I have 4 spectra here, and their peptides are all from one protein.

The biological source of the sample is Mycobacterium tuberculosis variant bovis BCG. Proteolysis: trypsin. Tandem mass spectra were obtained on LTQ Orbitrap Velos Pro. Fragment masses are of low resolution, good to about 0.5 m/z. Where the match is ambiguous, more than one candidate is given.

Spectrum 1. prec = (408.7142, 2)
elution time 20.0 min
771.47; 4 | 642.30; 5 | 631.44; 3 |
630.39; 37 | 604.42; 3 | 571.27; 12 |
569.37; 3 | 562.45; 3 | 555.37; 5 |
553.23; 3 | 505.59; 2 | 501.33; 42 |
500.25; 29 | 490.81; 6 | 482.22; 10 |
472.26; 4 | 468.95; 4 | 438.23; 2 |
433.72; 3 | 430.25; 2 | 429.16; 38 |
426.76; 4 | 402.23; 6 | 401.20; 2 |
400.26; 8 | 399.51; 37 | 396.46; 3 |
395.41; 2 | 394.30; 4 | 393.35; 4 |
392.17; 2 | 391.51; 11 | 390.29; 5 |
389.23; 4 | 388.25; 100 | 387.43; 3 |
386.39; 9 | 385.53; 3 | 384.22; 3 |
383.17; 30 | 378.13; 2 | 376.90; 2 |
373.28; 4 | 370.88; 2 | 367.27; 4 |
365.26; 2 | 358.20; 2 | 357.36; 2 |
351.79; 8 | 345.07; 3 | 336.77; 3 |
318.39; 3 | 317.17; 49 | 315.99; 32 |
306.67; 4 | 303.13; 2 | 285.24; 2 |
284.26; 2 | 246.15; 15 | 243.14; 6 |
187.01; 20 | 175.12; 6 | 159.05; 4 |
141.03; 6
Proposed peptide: ADELAAAR, confident, 99%
Labelled peaks:
| m/z | ion |
|---|---|
| 159.05 | a2 |
| 175.12 | y1 |
| 187.01 | b2 |
| 246.15 | y2 |
| 315.99 | b3 or y6++ |
| 317.17 | y3 |
| 388.25 | y4 |
| 389.23 | y4 isotope |
| 399.51 | p-H2O++ |
| 429.16 | b4 |
| 430.25 | b4 isotope |
| 472.26 | a5 |
| 482.22 | b5-H2O |
| 500.25 | b5 |
| 501.33 | y5 |
| 553.23 | b6-H2O |
| 571.27 | b6 |
| 630.39 | y6 |
| 631.44 | y6 isotope |
| 642.30 | b7 |

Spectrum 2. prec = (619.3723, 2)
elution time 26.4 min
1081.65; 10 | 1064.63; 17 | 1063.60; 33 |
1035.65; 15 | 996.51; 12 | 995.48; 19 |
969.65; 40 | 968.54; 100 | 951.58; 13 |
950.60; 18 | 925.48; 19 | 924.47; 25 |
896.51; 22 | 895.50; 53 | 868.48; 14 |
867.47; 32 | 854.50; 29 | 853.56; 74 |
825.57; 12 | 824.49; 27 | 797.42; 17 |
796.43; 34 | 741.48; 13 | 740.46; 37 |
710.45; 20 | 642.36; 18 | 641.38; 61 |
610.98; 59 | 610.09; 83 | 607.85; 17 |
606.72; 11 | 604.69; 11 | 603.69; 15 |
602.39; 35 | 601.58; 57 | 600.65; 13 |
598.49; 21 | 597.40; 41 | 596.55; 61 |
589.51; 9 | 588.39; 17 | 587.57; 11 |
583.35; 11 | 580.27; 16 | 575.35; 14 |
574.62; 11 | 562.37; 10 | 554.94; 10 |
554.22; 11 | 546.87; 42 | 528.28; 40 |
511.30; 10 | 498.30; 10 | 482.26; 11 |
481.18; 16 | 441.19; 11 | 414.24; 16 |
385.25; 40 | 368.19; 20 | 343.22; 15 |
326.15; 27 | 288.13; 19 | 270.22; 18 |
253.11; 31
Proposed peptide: LRDLVINAPAR, confident, 99%
Labelled peaks:
| m/z | ion |
|---|---|
| 253.11 | b2-NH3 |
| 270.22 | b2 |
| 326.15 | y3-NH3 |
| 343.22 | y3 |
| 368.19 | b3-NH3 |
| 385.25 | b3 |
| 414.24 | y4 |
| 481.18 | b4-NH3 |
| 498.30 | b4 |
| 511.30 | y5-NH3 |
| 528.28 | y5 |
| 580.27 | b5-NH3 |
| 610.09 | p-H2O++ |
| 641.38 | y6 |
| 642.36 | y6 isotope |
| 710.45 | b6 |
| 740.46 | y7 |
| 741.48 | y7 isotope |
| 824.49 | b7 |
| 825.57 | b7 isotope |
| 853.56 | y8 |
| 854.50 | y8 isotope |
| 895.50 | b8 |
| 896.51 | b8 isotope |
| 968.54 | y9 |
| 969.65 | y9 isotope |
| 1035.65 | a10 |
| 1063.60 | b10 |
| 1064.63 | b10 isotope |

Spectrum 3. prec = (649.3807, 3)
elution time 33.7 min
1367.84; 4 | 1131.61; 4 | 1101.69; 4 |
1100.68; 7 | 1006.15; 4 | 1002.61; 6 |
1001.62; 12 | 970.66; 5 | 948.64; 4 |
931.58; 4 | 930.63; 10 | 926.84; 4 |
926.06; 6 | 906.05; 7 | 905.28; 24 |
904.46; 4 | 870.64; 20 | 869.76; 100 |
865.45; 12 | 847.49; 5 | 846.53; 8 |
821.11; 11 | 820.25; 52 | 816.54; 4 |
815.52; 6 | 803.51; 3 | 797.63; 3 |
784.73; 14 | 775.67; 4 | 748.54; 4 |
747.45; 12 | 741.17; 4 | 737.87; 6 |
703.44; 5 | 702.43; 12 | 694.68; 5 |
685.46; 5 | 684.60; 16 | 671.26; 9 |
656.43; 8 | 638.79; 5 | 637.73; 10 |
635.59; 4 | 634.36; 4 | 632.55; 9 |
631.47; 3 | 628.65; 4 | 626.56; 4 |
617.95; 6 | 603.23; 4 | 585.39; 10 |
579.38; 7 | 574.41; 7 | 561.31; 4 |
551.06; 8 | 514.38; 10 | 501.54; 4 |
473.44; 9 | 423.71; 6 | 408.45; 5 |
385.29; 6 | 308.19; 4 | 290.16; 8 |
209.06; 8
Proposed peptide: HAVASLPAVVADIQTGIKR, confident, 99%
Labelled peaks:
| m/z | ion |
|---|---|
| 209.06 | b2 |
| 308.19 | b3 |
| 408.45 | y7++ |
| 423.71 | b9++ |
| 473.44 | y4 or b10++ |
| 501.54 | y9++ |
| 551.06 | y10++ |
| 561.31 | b6-H2O |
| 574.41 | y5 |
| 579.38 | b6 |
| 684.60 | y13++ |
| 702.43 | y6 |
| 703.44 | y6 isotope |
| 741.17 | y14++ |
| 747.45 | b8 |
| 748.54 | b8 isotope |
| 784.73 | y15++ |
| 797.63 | y7-H2O |
| 815.52 | y7 |
| 816.54 | y7 isotope |
| 820.25 | y16++ |
| 846.53 | b9 |
| 847.49 | b9 isotope |
| 869.76 | y17++ |
| 905.28 | y18++ |
| 930.63 | y8 |
| 931.58 | y8 isotope |
| 1001.62 | y9 |
| 1002.61 | y9 isotope |
| 1100.68 | y10 |
| 1101.69 | y10 isotope |
| 1131.61 | b12 |
| 1367.84 | y13 |

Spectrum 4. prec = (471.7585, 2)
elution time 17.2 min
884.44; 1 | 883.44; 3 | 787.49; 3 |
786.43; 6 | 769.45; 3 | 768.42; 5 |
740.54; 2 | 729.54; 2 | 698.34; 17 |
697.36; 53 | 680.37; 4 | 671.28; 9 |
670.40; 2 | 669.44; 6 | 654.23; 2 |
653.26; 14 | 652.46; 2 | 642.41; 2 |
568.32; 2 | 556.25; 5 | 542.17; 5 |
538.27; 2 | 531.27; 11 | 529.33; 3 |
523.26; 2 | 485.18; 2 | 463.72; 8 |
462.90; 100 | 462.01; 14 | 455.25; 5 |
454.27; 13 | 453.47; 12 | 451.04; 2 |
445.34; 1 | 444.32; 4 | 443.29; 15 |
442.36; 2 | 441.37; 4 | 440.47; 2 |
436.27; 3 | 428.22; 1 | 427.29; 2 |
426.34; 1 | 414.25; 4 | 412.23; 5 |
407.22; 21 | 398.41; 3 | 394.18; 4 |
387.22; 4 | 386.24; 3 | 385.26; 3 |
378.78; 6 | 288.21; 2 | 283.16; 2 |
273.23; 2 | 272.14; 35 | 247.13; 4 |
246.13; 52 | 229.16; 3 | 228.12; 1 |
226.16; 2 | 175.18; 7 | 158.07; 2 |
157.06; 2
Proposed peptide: RGSIGPEAR, confident, 99%
Labelled peaks:
| m/z | ion |
|---|---|
| 158.07 | y1-NH3 |
| 175.18 | y1 |
| 229.16 | y2-NH3 |
| 246.13 | y2 |
| 386.24 | a4 |
| 414.25 | b4 |
| 443.29 | a5 |
| 454.27 | b5-NH3 or y4-H2O |
| 462.90 | p-H2O++ |
| 529.33 | y5 |
| 568.32 | b6 |
| 680.37 | b7-NH3 |
| 697.36 | b7 |
| 698.34 | b7 isotope |
| 786.43 | y8 |
| 787.49 | y8 isotope |

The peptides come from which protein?
UPF0603 protein Rv2345 (Rv2345, P9WFJ5).

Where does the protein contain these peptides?
ADELAAAR (191-198), LRDLVINAPAR (313-323), HAVASLPAVVADIQTGIKR (426-444), RGSIGPEAR (540-548).

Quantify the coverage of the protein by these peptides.
Covered residues: 47/660 (7%).